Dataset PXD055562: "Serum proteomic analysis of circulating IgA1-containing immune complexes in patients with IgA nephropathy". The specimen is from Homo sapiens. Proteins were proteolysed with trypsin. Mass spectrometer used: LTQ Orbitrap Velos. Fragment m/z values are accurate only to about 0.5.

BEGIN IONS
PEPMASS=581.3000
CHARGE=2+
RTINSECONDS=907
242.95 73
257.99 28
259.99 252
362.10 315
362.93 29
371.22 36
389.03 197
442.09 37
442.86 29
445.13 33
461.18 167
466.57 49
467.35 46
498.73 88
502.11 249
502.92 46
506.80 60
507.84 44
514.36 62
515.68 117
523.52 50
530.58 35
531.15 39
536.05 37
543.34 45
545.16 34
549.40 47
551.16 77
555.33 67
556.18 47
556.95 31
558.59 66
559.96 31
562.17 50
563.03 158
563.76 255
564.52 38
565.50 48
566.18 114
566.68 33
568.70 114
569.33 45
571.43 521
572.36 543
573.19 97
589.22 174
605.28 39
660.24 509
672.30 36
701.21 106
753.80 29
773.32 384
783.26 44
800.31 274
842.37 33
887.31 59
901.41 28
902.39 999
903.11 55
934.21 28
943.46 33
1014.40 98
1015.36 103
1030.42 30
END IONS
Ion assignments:
y4 362.10
y5 461.18
b4 442.09
b6 701.21
b7 800.31
b8 887.31
b10 1015.36
y3-NH3 257.99
b7-NH3 783.26
prec-H2O 2+ 572.36
y4 iso1 362.93
Sequences that fit:
- QPSEKMVSGAK [low]
- QPSEMKVSGAK [very low]
Two adjacent residues could be the other way round.
Neutral mass: 1160.585 Da